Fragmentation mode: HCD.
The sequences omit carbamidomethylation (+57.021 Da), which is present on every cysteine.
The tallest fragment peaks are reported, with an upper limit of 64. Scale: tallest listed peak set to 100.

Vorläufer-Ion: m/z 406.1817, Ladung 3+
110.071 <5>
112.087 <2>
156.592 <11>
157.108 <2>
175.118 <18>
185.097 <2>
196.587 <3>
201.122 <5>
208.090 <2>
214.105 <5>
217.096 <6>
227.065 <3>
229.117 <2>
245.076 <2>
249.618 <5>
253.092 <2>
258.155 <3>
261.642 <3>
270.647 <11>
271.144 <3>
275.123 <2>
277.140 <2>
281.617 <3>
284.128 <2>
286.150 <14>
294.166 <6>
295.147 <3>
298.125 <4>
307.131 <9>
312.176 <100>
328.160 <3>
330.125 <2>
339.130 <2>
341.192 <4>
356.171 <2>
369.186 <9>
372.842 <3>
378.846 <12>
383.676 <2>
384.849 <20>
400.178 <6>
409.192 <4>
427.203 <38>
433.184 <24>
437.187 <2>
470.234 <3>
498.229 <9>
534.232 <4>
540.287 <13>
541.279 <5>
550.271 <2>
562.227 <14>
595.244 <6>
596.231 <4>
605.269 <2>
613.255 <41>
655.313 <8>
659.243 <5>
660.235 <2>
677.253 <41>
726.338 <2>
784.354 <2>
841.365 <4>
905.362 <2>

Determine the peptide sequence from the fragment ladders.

The neutral mass of the precursor (m/z 406.1817, 3+) is 1215.523 Da.

y ladder, read from the C-terminal end, beginning with water plus a proton (19.018):
y1 175.118: +156.100 = R
y2 312.176: +137.058 = H
y3 427.203: +115.027 = D
y4 540.287: +113.084 = L/I
y5 655.313: +115.026 = D
y6 784.354: +129.041 = E
Last y ion to MH+: 432.18 = a stretch that the mass alone does not identify

Start at 1.007 (a proton) and follow the b series from the N-terminus:
b2 286.150: +285.143 = a mass that would fit E + R, or V + W
b3 433.184: +147.034 = M(+15.99)
b4 562.227: +129.043 = E
b5 677.253: +115.026 = D
b7 905.362: +228.109 = a mass that would fit D + L/I, or E + V, or M + P
From the final b ion to the whole peptide (MH+ minus water): 293.16 = a mass that would fit H + R

Result: (285.143 Da)M(+15.99)EDLDHR, incomplete where a mass is shown. Mass does not tell L from I, so L stands for either.

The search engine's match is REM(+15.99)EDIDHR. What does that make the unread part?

Gap 285.143 -> RE (285.144)
Peptide mass: 1215.530 Da (calculated).

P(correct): 0.99
Labelled peaks:
immonium H: 110.071
immonium R-NH3: 112.087
y_2^2: 156.592
y_1-H2O: 157.108
y_1: 175.118
int DI-CO: 201.122
b_3-H2O^2: 208.090
y_3^2: 214.105
b_3^2: 217.096
int ED-H2O: 227.065
int DI: 229.117
int ED: 245.076
int DH: 253.092
a_2: 258.155
y_4-H2O^2: 261.642
y_4^2: 270.647
b_4^2: 281.617
b_2: 286.150
y_2-H2O: 294.166
y_2-NH3: 295.147
y_2: 312.176
y_5^2: 328.160
b_5-H2O^2: 330.125
b_5^2: 339.130
b_3-CH4SO: 369.186
y_6-H2O^2: 383.676
prec-CH4SO^3: 384.849
prec-H2O^3: 400.178
y_3-H2O: 409.192
y_3: 427.203
b_3: 433.184
b_4-CH4SO: 498.229
a_4: 534.232
y_4: 540.287
b_4: 562.227
b_5-CH4SO: 613.255
y_5: 655.313
b_5-H2O: 659.243
b_5: 677.253
b_6-CH4SO: 726.338
y_6: 784.354
b_7-CH4SO: 841.365
b_7: 905.362